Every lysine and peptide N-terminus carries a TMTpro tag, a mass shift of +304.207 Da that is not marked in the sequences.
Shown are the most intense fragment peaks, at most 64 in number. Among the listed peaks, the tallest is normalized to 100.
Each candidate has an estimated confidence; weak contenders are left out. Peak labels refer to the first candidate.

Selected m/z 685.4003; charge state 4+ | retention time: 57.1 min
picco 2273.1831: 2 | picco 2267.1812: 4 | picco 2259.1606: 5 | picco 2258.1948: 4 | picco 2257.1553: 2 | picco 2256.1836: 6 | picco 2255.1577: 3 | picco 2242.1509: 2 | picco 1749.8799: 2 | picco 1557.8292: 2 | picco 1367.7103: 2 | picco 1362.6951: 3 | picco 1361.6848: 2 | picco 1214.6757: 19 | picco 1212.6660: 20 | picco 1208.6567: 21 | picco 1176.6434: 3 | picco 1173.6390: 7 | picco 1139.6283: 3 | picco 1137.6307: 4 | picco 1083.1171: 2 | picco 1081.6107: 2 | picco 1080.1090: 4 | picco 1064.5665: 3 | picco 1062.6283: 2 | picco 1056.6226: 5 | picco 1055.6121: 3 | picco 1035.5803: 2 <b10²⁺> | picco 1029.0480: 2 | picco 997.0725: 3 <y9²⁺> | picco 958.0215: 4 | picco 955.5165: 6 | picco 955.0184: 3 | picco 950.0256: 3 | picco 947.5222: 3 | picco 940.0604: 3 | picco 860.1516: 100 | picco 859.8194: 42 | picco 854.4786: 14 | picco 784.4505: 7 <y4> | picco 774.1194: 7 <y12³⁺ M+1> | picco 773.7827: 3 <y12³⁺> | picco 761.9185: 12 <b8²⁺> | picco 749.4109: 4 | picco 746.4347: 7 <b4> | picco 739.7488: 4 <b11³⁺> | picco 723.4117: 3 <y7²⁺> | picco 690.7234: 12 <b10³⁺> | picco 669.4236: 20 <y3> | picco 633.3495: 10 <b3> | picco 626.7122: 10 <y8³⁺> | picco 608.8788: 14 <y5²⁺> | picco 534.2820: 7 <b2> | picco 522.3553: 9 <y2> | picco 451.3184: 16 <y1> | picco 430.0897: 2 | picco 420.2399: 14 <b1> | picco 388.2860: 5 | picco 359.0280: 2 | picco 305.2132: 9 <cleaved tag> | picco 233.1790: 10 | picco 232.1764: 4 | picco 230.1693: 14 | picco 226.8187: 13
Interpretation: DNVIDKNDKDFAK, 99%
Theoretical neutral mass: 2737.5757 Da
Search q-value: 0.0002
Measured neutral mass: 2737.572 Da
Residues the ladder does not order: N7-D8

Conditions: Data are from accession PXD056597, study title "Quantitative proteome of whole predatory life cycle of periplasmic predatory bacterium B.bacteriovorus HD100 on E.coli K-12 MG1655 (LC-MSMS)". Species: Bdellovibrio bacteriovorus HD100. The study measures the proteome of the predatory bacterium Bdellovibrio bacteriovorus HD100 across its whole predatory life cycle on Escherichia coli K-12 MG1655 prey, sampling from 15 min to 7 h after mixing, plus attack-phase predator and prey-only controls. Each biological replicate (five in total) was TMTpro 18-plex labelled with a pooled reference, then fractionated at high pH before LC-MS/MS. The enzyme used for digestion was trypsin. Data were collected on Orbitrap Fusion Lumos.